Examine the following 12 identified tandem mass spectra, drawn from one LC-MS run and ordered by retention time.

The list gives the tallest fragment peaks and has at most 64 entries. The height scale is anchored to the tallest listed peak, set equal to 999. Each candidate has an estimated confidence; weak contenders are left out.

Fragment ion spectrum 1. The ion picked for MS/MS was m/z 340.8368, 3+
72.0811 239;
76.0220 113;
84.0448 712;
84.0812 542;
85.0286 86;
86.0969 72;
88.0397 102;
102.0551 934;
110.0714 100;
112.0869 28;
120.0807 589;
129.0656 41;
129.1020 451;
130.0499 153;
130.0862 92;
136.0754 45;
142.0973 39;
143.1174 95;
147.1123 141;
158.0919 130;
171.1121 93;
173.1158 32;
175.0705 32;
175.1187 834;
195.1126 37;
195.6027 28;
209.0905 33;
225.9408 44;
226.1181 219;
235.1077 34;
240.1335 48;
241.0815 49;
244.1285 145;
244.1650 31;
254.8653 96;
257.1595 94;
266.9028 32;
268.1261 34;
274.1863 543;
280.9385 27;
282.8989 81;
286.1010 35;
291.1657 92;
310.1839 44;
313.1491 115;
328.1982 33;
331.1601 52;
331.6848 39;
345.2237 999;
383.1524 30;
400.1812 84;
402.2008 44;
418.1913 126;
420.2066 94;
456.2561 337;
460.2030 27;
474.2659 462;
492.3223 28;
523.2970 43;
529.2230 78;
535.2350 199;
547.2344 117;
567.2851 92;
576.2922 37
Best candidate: DKSSEEAVR
Conf.: very high, 99%
Chemical formula: C40H69N13O18
Intensity explained: 68%
Peaks accounted for: y1 +R = 175.1187; y2 +V = 274.1863; y3 +A = 345.2237; y3^2 = 173.1158; y4 +E = 474.2659; b2 +DK = 244.1285; b3 +S = 331.1601; b4 +S = 418.1913; b5 +E = 547.2344; y1-NH3 = 158.0919; y2-NH3 = 257.1595; y3-NH3 = 328.1982; y4-H2O = 456.2561; b2-H2O = 226.1181; b3-H2O = 313.1491; b4-H2O = 400.1812; b5-H2O = 529.2230; a1 = 88.0397; internal AV-CO = 143.1174; internal AV = 171.1121; internal SS = 175.0705; imm(V) = 72.0811; imm(E-H2O) = 84.0448; imm(K-NH3) = 84.0812; imm(E) = 102.0551; imm(R-NH3) = 112.0869

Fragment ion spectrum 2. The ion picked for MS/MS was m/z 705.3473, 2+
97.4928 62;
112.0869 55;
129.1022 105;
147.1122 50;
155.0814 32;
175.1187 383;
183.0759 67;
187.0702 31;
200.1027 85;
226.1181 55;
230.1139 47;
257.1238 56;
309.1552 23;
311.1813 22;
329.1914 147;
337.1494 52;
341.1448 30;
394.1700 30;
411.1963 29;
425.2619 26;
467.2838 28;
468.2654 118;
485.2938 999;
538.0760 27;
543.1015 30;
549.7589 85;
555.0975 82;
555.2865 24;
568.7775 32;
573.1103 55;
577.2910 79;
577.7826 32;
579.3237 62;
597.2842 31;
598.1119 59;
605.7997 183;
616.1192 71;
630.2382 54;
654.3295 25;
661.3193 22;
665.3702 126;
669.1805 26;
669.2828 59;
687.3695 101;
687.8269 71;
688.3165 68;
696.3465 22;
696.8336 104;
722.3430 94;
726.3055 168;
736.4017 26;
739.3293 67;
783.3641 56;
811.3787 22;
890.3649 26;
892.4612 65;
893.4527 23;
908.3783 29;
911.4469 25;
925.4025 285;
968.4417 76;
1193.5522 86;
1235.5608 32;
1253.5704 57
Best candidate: AQGPAGQEADGPRR
Conf.: high, 90%
Chemical formula: C56H92N22O21
Intensity explained: 56%
Source protein: Zinc finger piccolo-type domain-containing protein (EGK_11633, G7MIM0)
Residues: 86-99
Protein's organism: Macaca mulatta
Peaks accounted for: y1 +R = 175.1187; y4 +GPR = 485.2938; y11^2 = 577.2910; y12^2 +G = 605.7997; b2 +AQ = 200.1027; b3 +G = 257.1238; b8 = 739.3293; b10 +AD = 925.4025; y4-H2O = 467.2838; y4-NH3 = 468.2654; y6-NH3 = 654.3295; y11-NH3^2 = 568.7775; y12-NH3^2 = 597.2842; y13-NH3^2 = 661.3193; b2-NH3 = 183.0759; b4-NH3 = 337.1494; b10-NH3 = 908.3783; p-H2O^2 = 696.3465; p-NH3^2 = 696.8336; internal GP = 155.0814; internal AD = 187.0702; internal GPA = 226.1181; internal GPR = 311.1813; internal ADGP = 341.1448; imm(R-NH3) = 112.0869

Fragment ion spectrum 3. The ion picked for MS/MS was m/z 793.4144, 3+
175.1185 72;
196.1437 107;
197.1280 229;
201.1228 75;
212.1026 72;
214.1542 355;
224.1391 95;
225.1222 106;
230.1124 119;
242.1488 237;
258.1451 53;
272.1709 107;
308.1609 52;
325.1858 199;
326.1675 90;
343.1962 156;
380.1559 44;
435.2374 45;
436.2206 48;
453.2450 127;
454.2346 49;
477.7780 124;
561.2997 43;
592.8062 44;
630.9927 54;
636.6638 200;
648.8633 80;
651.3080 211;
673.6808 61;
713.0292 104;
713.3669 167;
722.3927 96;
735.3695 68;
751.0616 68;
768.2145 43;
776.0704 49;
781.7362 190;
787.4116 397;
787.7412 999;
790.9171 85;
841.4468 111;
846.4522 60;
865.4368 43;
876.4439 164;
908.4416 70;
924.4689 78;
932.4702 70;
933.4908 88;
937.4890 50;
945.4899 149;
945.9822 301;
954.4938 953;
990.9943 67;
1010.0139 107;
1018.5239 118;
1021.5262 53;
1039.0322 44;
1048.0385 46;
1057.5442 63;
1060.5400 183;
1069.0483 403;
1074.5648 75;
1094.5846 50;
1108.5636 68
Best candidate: QLTQPETHFGREPAATVSRPR
Conf.: very high, 99%
Chemical formula: C102H164N34O32
Intensity explained: 70%
Source protein: Drebrin-like protein (DBNL, A0A1D5QI72)
Residues: 395-415
Protein's organism: Macaca mulatta
Peaks accounted for: y1 +R = 175.1185; y2 +P = 272.1709; y9^2 = 477.7780; y12^2 +GRE = 648.8633; y13^2 +F = 722.3927; y14^2 +H = 790.9171; y15^2 +T = 841.4468; y17^2 +PE = 954.4938; y18^2 +Q = 1018.5239; y19^2 +T = 1069.0483; y19^3 = 713.0292; b2 +QL = 242.1488; b3 +T = 343.1962; b17^2 = 932.4702; y17-H2O^2 = 945.4899; y17-NH3^2 = 945.9822; y18-NH3^2 = 1010.0139; y19-NH3^2 = 1060.5400; b2-H2O = 224.1391; b2-NH3 = 225.1222; b3-H2O = 325.1858; b3-NH3 = 326.1675; b4-H2O = 453.2450; a2 = 214.1542; p-H2O^3 = 787.4116; p-NH3^3 = 787.7412; internal TV = 201.1228; internal TQ-H2O = 212.1026; internal TQ = 230.1124; y19^3+i = 713.3669

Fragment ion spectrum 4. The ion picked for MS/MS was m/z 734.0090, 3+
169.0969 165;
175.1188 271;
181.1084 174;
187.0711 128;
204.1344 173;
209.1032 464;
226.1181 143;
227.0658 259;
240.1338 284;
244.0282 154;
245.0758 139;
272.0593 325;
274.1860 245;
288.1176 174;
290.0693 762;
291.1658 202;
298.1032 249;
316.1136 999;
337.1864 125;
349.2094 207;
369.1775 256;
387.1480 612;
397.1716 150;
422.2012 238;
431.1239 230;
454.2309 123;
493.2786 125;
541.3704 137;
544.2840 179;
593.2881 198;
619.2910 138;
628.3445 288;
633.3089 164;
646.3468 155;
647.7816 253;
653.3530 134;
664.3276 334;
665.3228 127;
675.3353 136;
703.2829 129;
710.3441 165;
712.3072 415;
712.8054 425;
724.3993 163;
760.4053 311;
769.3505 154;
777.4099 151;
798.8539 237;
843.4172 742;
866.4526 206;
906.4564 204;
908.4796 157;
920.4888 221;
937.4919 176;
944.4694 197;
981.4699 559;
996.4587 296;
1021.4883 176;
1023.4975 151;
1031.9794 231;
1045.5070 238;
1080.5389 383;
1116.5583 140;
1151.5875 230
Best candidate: HAEQERDELADEIANSTSGK
Conf.: high, 90%
Chemical formula: C88H142N28O38
Intensity explained: 35%
Peaks accounted for: y2 +GK = 204.1344; y3 +S = 291.1658; y6 +NST = 593.2881; y7 +A = 664.3276; y8 +I = 777.4099; y9 +E = 906.4564; y10 +D = 1021.4883; y18^2 = 996.4587; y19^2 +A = 1031.9794; b2 +HA = 209.1032; b11^2 = 647.7816; b12^2 +E = 712.3072; a2 = 181.1084; internal ADE-H2O = 298.1032; internal ADE = 316.1136; internal EQE = 387.1480; b12^2+i = 712.8054

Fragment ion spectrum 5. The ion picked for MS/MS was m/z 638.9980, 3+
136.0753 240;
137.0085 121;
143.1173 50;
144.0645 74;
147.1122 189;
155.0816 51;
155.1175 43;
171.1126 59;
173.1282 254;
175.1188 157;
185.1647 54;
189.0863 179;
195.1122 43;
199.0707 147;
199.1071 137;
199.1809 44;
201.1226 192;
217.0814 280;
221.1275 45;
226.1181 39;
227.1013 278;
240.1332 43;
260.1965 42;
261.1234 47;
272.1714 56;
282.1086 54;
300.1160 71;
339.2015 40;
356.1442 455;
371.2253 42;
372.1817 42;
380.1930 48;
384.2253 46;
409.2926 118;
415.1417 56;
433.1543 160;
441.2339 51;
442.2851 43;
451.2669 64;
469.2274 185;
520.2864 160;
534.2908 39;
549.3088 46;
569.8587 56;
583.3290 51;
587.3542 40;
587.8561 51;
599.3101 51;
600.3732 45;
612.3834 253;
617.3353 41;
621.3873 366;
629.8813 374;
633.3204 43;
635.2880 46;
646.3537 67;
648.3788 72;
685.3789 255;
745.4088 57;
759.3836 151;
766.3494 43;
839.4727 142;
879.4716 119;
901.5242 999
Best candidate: DTTDLPEELPGVKPFTR
Conf.: high, 90%
Chemical formula: C85H135N21O29
Intensity explained: 42%
Peaks accounted for: y1 +R = 175.1188; y4 +PFT = 520.2864; y5 +K = 648.3788; y8 +PGV = 901.5242; y8^2 = 451.2669; y12^2 = 685.3789; b2 +DT = 217.0814; b4 +TD = 433.1543; b2-H2O = 199.0707; b3-H2O = 300.1160; b4-H2O = 415.1417; a2 = 189.0863; p-NH3^3 = 633.3204; internal PEE = 356.1442; internal LPEE = 469.2274

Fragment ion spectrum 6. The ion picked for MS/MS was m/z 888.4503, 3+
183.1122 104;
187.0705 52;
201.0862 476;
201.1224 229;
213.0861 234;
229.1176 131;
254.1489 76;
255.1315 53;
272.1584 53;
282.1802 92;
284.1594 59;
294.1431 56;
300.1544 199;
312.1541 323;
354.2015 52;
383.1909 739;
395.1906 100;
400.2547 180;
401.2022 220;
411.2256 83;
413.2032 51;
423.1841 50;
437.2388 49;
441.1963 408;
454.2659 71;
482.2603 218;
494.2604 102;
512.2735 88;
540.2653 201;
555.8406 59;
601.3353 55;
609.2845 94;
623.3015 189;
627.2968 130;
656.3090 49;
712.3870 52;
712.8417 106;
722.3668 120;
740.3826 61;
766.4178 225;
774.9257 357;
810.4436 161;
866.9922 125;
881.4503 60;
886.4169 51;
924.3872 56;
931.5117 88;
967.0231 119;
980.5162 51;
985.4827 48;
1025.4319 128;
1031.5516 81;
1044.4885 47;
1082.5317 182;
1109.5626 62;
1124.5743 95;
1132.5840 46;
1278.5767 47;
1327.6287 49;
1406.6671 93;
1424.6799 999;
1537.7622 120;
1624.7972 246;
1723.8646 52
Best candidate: AEVTVPDVEVSLPSMEVDHQTPGVK
Conf.: very high, 99%
Chemical formula: C115H187N29O41S
Intensity explained: 68%
Source protein: AHNAK nucleoprotein 2 (AHNAK2, A0A5F7ZVU6)
Residues: 1015-1039
Protein's organism: Macaca mulatta
Peaks accounted for: y4 = 400.2547; y7 +HQT = 766.4178; y8 +D = 881.4503; y9 +V = 980.5162; y10 +E = 1109.5626; y12 +SM = 1327.6287; y13 +P = 1424.6799; y13^2 = 712.8417; y14 +L = 1537.7622; y15 +S = 1624.7972; y16 +V = 1723.8646; y20^2 = 1082.5317; b2 +AE = 201.0862; b3 +V = 300.1544; b4 +T = 401.2022; y13-H2O = 1406.6671; b4-H2O = 383.1909; b5-H2O = 482.2603; a3 = 272.1584; internal VT-H2O = 183.1122; internal VT = 201.1224; internal PD = 213.0861; internal EV = 229.1176; internal PGV = 254.1489; internal VPD = 312.1541; internal VPDV = 411.2256; internal TVPD = 413.2032; internal PDVE = 441.1963; internal PDVEV = 540.2653; internal PDVEVS = 627.2968

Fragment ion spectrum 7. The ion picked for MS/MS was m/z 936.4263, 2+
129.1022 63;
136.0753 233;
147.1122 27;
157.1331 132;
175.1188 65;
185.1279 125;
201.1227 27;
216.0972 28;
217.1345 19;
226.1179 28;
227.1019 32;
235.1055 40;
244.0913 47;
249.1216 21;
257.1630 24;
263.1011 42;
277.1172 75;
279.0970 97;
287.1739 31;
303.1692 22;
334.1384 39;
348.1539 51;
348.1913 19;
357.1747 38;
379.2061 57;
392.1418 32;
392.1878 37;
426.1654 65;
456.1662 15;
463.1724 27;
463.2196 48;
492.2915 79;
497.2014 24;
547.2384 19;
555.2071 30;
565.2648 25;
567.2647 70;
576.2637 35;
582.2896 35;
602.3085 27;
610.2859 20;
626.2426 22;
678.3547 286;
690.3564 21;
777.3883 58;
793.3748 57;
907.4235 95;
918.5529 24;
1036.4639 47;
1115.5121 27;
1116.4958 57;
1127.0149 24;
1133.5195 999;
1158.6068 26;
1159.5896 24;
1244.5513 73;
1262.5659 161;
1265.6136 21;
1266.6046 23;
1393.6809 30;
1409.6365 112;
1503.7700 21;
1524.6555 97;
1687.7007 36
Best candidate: ALYDFEPENDGELGFR
Conf.: very high, 99%
Chemical formula: C84H118N20O29
Intensity explained: 81%
Peaks accounted for: y1 +R = 175.1188; y3 +GF = 379.2061; y4 +L = 492.2915; y6 +GE = 678.3547; y7 +D = 793.3748; y8 +N = 907.4235; y9 +E = 1036.4639; y10 +P = 1133.5195; y10^2 = 567.2647; y11 +E = 1262.5659; y12 +F = 1409.6365; y13 +D = 1524.6555; y14 +Y = 1687.7007; b2 +AL = 185.1279; b3 +Y = 348.1913; b4 +D = 463.2196; b5 +F = 610.2859; y10-H2O = 1115.5121; y10-NH3 = 1116.4958; y11-H2O = 1244.5513; a2 = 157.1331; a5 = 582.2896; internal EN-CO = 216.0972; internal EP = 227.1019; internal DF-CO = 235.1055; internal EN = 244.0913; internal FE-CO = 249.1216; internal DF = 263.1011; internal FE = 277.1172; internal YD = 279.0970; internal GELG = 357.1747; internal DFE = 392.1418; internal YDF = 426.1654; internal YDFE = 555.2071; imm(Y) = 136.0753

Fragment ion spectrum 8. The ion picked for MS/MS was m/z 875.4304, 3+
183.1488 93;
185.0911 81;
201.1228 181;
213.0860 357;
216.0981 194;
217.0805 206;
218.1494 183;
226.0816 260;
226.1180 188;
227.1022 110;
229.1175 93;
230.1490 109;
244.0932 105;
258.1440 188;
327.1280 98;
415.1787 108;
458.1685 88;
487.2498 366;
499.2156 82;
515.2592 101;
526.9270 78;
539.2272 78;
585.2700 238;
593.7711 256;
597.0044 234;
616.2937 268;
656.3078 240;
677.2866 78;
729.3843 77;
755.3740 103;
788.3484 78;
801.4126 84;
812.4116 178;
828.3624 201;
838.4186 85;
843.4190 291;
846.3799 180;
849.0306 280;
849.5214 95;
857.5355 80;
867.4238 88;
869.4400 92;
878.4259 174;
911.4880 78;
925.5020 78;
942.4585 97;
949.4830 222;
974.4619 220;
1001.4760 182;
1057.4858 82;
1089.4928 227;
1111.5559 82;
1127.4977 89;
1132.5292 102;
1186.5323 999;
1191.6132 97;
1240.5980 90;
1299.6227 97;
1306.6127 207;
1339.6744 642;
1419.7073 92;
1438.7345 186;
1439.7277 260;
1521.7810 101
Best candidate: ADLDISGPKVDIDVPDMNIEGPDAK
Conf.: high, 90%
Chemical formula: C112H182N28O42S
Intensity explained: 50%
Peaks accounted for: y2 +AK = 218.1494; y5 +GPD = 487.2498; y6 +E = 616.2937; y7 +I = 729.3843; y8 +N = 843.4190; y9 +M = 974.4619; y10 +D = 1089.4928; y11 +P = 1186.5323; y11^2 = 593.7711; b4 = 415.1787; b11 = 1111.5559; b13 +ID = 1339.6744; b14 +V = 1438.7345; y2-NH3 = 201.1228; y11-NH3^2 = 585.2700; p-H2O^3 = 869.4400; internal PD-CO = 185.0911; internal PD = 213.0860; internal DL = 229.1175; internal ISG = 258.1440; internal PDMN = 458.1685; b14+i = 1439.7277

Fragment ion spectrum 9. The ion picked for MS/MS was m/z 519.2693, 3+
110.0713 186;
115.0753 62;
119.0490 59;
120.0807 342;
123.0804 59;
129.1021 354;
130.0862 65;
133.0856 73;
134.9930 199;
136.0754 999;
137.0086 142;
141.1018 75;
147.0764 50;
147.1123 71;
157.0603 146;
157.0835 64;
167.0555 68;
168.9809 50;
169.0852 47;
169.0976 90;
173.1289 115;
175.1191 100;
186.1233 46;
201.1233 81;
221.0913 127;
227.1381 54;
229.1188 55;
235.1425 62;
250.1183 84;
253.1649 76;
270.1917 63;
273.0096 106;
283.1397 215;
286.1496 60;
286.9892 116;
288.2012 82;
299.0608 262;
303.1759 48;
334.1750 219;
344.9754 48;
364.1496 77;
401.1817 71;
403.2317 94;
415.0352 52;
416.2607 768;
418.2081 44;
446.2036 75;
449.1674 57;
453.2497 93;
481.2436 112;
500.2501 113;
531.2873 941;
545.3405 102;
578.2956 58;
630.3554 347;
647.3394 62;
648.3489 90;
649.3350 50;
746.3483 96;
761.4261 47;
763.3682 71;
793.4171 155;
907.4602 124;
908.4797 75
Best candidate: YGLFPANYVDLRQ
Conf.: very high, 99%
Chemical formula: C73H106N18O20
Intensity explained: 59%
Source protein: Src substrate cortactin (CTTN, A0A1D5RDP4)
Residues: 554-566
Protein's organism: Macaca mulatta
Peaks accounted for: y1 +Q = 147.0764; y2 +R = 303.1759; y3 +L = 416.2607; y4 +D = 531.2873; y5 +V = 630.3554; y6 +Y = 793.4171; y7 +N = 907.4602; b2 +YG = 221.0913; b3 +L = 334.1750; b4 +F = 481.2436; b5 +P = 578.2956; b6 +A = 649.3350; b7 +N = 763.3682; y2-NH3 = 286.1496; b7-NH3 = 746.3483; a4 = 453.2497; internal PA-CO = 141.1018; internal PA = 169.0976; internal DL-CO = 201.1233; internal DL = 229.1188; internal LR = 270.1917; internal PAN = 283.1397; internal PANY = 446.2036; imm(F) = 120.0807; imm(Y) = 136.0754

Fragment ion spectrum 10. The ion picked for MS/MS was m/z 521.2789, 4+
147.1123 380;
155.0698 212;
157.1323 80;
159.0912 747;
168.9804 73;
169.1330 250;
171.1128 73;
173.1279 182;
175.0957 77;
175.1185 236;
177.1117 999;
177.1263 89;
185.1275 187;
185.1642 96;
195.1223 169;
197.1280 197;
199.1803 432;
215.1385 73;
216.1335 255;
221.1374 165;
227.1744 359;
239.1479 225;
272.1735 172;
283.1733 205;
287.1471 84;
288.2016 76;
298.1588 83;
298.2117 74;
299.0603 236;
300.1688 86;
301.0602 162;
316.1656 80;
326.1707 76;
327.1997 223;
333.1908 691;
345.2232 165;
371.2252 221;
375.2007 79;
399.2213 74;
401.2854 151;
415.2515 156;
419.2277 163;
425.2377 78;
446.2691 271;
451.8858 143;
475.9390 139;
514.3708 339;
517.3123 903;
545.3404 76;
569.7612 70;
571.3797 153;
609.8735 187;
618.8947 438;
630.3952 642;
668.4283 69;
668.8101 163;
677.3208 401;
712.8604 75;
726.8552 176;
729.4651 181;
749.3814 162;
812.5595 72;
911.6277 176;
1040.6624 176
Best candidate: SKLEHANKENSDVIALWK
Conf.: high, 90%
Chemical formula: C92H148N26O29
Intensity explained: 38%
Peaks accounted for: y1 +K = 147.1123; y2 +W = 333.1908; y4 +AL = 517.3123; y5 +I = 630.3952; y6 +V = 729.4651; b2 +SK = 216.1335; b5^2 +LEH = 298.1588; b12^2 = 677.3208; b12^3 = 451.8858; b13^2 +V = 726.8552; y2-NH3 = 316.1656; b12-NH3^2 = 668.8101; internal IAL = 298.2117; internal KLE = 371.2252; internal DVIA = 399.2213; imm(W) = 159.0912

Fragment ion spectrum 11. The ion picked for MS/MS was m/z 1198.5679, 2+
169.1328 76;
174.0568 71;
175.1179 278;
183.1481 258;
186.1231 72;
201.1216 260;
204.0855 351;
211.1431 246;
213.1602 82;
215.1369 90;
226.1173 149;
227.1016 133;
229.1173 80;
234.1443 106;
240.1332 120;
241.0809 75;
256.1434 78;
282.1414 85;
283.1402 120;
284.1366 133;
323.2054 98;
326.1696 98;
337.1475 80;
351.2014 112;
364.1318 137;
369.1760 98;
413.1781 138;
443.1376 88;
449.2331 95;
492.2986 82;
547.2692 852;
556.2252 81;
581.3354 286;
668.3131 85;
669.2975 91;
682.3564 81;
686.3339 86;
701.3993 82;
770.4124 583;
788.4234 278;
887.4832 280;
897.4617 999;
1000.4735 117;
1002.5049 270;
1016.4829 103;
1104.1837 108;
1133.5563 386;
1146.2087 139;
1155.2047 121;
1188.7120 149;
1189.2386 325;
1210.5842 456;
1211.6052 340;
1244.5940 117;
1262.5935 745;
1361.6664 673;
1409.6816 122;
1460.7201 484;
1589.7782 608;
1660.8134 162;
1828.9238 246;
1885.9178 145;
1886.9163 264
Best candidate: MSYEGPAAEVVEMDVSNVEAIR
Conf.: high, 90%
Chemical formula: C101H162N26O37S2
Intensity explained: 44%
Source protein: Synemin (SYNM, F7C351)
Residues: 1140-1161
Protein's organism: Macaca mulatta
Peaks accounted for: y1 +R = 175.1179; y6 = 701.3993; y7 +S = 788.4234; y8 +V = 887.4832; y9 +D = 1002.5049; y10 +M = 1133.5563; y11 +E = 1262.5935; y12 +V = 1361.6664; y13 +V = 1460.7201; y14 +E = 1589.7782; y15 +A = 1660.8134; y17 +PA = 1828.9238; y18 +G = 1885.9178; y7-H2O = 770.4124; y11-H2O = 1244.5940; b3-H2O = 364.1318; internal GPA = 226.1173; internal PAA = 240.1332; internal PAAE = 369.1760; y18+i = 1886.9163

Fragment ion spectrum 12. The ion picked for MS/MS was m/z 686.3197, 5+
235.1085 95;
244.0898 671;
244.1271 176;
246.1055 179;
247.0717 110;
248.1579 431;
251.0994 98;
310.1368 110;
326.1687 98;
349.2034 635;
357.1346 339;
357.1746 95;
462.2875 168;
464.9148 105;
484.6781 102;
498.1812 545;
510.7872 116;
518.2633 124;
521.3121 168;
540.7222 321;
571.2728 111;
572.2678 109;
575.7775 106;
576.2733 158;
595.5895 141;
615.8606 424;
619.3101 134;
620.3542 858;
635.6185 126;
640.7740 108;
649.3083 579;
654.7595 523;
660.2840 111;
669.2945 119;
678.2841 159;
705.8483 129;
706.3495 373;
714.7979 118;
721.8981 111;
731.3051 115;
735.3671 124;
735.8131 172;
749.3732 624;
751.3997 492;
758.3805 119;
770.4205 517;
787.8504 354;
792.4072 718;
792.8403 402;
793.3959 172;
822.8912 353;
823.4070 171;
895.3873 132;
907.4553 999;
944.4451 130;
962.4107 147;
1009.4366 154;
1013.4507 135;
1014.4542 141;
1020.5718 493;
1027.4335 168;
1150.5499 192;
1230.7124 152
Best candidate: ADQLT[Phospho]EEQIAEFKEAFSLFDKDGDGTITTK
Conf.: high, 90%
Chemical formula: C147H228N35O57P
Intensity explained: 32%
Peaks accounted for: y2 +TK = 248.1579; y3 +T = 349.2034; y4 +I = 462.2875; y6 +GT = 620.3542; y7 +D = 735.3671; y8 +G = 792.4072; y10^2 +KD = 518.2633; y11 +D = 1150.5499; y11^2 = 575.7775; y12^2 +F = 649.3083; y13^2 +L = 705.8483; y14^2 +S = 749.3732; y15^2 +F = 822.8912; b17^2 = 1009.4366; internal DQL = 357.1746

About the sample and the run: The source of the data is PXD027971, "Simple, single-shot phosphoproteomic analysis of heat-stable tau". Species listed for the study: Macaca mulatta and Rattus norvegicus. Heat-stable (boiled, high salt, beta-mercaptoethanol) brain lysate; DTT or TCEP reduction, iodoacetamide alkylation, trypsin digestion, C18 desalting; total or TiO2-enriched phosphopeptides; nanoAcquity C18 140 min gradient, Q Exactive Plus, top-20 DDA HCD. Sample conditions: material: dorsolateral prefrontal cortex; time: 25.3 years of age; age group: aged; extract: heat-stable fraction, total lysate (unenriched). Peptides were produced with trypsin as the protease.